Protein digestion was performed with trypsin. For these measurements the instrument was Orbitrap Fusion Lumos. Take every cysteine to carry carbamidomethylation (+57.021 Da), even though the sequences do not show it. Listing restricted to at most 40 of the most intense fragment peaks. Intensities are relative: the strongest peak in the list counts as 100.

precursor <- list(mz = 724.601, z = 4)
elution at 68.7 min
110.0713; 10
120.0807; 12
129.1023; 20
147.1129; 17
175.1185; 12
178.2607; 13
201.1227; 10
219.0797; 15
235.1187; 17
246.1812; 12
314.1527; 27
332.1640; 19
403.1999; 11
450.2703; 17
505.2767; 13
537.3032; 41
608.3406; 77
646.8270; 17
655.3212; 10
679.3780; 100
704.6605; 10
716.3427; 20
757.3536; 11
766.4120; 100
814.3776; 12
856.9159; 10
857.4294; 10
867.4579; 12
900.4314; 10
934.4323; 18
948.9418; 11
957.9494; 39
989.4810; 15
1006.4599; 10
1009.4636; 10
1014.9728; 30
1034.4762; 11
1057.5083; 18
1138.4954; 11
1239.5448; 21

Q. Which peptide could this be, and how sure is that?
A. MSLAPHEYKPVQTTESDNTSAASGFVK - almost certain, 99%

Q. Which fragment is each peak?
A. 147.1129 = y1 +K | 246.1812 = y2 +V | 450.2703 = y4 +GF | 537.3032 = y5 +S | 608.3406 = y6 +A | 679.3780 = y7 +A | 766.4120 = y8 +S | 867.4579 = y9 +T | 219.0797 = b2 +MS | 332.1640 = b3 +L | 403.1999 = b4 +A | 1057.5083 = b9 | 856.9159 = b15++ | 900.4314 = b16++ +S | 957.9494 = b17++ +D | 1014.9728 = b18++ +N | 129.1023 = y1-H2O | 314.1527 = b3-H2O | 948.9418 = b17-H2O++ | 1006.4599 = b18-NH3++ | 201.1227 = internal-SL | 235.1187 = internal-PH | 655.3212 = internal-PHEYK | 110.0713 = H immonium | 120.0807 = F immonium

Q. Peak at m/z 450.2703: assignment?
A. The m/z 450.2703 peak is y4, meaning the last 4 residues (GFVK), charge 1+.

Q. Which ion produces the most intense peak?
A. Peak m/z 679.3780 -> y7: the last 7 residues (AASGFVK), charge 1+.

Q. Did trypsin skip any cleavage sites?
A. No missed sites.

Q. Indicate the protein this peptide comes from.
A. Activator of SKN7 protein 10 (ASK10, P48361), residues 222 to 248.